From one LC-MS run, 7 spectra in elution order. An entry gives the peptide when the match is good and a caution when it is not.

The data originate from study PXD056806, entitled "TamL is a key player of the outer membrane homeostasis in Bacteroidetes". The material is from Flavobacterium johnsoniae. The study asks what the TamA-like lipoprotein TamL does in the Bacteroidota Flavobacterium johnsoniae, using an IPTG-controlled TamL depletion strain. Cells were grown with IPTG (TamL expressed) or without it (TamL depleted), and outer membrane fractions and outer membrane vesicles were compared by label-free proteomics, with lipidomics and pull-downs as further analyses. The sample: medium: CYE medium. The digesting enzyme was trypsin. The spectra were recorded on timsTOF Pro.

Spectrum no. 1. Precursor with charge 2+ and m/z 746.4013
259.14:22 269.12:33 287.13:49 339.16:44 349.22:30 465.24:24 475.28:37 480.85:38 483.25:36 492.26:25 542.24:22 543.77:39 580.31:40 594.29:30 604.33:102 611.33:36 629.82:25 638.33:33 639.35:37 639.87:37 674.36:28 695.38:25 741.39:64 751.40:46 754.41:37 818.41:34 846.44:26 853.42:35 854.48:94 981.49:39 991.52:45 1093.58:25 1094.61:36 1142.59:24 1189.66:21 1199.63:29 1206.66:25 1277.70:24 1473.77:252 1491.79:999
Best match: NTALTHIHESLGAK
Confidence: 90%
Calculated mass: 1490.7841 Da
Explained intensity: 59%
Measured neutral mass: 1490.788 Da
Annotation: 604.33 y6, 741.39 y7, 854.48 y8, 991.52 y9, 287.13 b3, 638.33 b6, 751.40 b7, 483.25 b5-H2O, 543.77 b10-H2O^2+, 1199.63 b11-H2O, 259.14 a3, 1491.79 precursor

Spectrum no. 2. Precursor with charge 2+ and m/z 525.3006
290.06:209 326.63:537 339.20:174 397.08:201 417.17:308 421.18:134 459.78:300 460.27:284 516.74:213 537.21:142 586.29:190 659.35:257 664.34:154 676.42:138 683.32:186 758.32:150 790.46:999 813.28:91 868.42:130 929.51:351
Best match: MKNFQIIR
Confidence: 90%
Calculated mass: 1048.5852 Da
Explained intensity: 28%
Measured neutral mass: 1048.587 Da
Annotation: 676.42 y5, 790.46 y6, 459.78 y7^2+

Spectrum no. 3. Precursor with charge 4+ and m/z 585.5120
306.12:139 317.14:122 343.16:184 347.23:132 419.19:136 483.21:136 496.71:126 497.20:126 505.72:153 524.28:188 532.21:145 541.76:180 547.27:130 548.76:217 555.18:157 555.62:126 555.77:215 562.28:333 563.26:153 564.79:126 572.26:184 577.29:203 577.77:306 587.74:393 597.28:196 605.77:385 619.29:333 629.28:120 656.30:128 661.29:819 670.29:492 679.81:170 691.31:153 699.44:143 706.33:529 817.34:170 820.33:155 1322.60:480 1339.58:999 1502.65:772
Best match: EGHANSREEISEYMSGNIC[Carbamidomethyl]R
Confidence: 90%
Calculated mass: 2338.0066 Da
Explained intensity: 57%
Measured neutral mass: 2338.019 Da
Annotation: 562.28 y4, 619.29 y5, 706.33 y6, 419.19 y7^2+, 505.72 b9^2+, 605.77 b11^2+, 1339.58 b12, 670.29 b12^2+, 1502.65 b13, 817.34 b14^2+, 317.14 y2-H2O, 820.33 y7-NH3, 656.30 y11-H2O^2+, 306.12 b3-H2O, 496.71 b9-H2O^2+, 497.20 b9-NH3^2+, 661.29 b12-H2O^2+

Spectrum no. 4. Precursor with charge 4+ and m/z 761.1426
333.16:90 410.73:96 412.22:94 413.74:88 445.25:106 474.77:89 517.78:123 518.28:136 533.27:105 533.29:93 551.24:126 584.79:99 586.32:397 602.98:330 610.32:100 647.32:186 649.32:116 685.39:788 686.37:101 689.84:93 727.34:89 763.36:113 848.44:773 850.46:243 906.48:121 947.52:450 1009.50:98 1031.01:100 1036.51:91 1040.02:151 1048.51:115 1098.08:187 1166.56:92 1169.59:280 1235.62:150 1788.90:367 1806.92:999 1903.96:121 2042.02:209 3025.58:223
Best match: KTDQLVYVSSNPSQVNIFDSNTESLKK
Confidence: 90%
Calculated mass: 3040.5353 Da
Explained intensity: 59%
Measured neutral mass: 3040.541 Da
Annotation: 906.48 y8, 584.79 y10^2+, 1806.92 y16, 602.98 y16^3+, 586.32 b5, 685.39 b6, 848.44 b7, 947.52 b8, 517.78 b9^2+, 1235.62 b11, 689.84 y12-NH3^2+, 1788.90 y16-H2O, 1903.96 y17-NH3, 518.28 b9^2+ isotope

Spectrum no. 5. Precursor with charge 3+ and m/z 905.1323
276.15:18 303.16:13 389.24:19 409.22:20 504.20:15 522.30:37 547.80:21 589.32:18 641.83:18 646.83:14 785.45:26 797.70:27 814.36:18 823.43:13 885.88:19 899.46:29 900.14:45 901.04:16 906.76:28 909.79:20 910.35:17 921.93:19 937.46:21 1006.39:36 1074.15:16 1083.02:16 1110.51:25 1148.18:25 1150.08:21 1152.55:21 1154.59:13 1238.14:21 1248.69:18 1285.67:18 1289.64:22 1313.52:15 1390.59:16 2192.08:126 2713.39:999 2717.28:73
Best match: HTAVIPFGGNVITDDIKEGC[Carbamidomethyl]SIIEK
Confidence: 60%
Measured neutral mass: 2712.375 Da
Annotation: 389.24 y3, 2192.08 y20, 1238.14 y23^2+, 409.22 b4, 522.30 b5, 937.46 y17-NH3^2+, 1154.59 b22-NH3^2+, 899.46 precursor-NH3^3+, 2713.39 precursor

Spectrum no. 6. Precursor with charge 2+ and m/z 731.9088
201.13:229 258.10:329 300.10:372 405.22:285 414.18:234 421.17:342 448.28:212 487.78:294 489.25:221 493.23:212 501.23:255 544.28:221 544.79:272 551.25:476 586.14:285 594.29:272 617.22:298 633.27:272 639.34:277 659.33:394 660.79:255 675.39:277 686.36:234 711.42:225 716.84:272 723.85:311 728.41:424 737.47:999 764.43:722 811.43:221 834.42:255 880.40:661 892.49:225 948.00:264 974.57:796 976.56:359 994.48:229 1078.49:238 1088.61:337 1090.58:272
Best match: INFNPLQLFQTK
Confidence: 90%
Calculated mass: 1461.7980 Da
Explained intensity: 18%
Measured neutral mass: 1461.803 Da
Annotation: 764.43 y6, 974.57 y8, 487.78 y8^2+, 1088.61 y9, 489.25 b4

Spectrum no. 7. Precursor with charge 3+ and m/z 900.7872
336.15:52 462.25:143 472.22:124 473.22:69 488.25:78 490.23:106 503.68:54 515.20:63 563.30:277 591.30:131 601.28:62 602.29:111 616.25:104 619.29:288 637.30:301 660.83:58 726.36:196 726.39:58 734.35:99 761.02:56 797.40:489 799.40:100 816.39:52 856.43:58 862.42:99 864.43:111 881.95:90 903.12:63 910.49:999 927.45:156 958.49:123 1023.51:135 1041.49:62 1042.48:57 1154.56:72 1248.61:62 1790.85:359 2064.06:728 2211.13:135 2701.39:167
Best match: AVMTSFPQLSTGDIDNIIAYTSEVK
Confidence: 90%
Calculated mass: 2699.3364 Da
Explained intensity: 69%
Measured neutral mass: 2699.340 Da
Annotation: 462.25 y4, 563.30 y5, 726.36 y6, 797.40 y7, 910.49 y8, 2064.06 y19, 2211.13 y20, 490.23 b5, 637.30 b6, 734.35 b7, 862.42 b8, 1790.85 b17, 1023.51 y19-H2O^2+, 472.22 b5-H2O, 619.29 b6-H2O, 336.15 int. TSF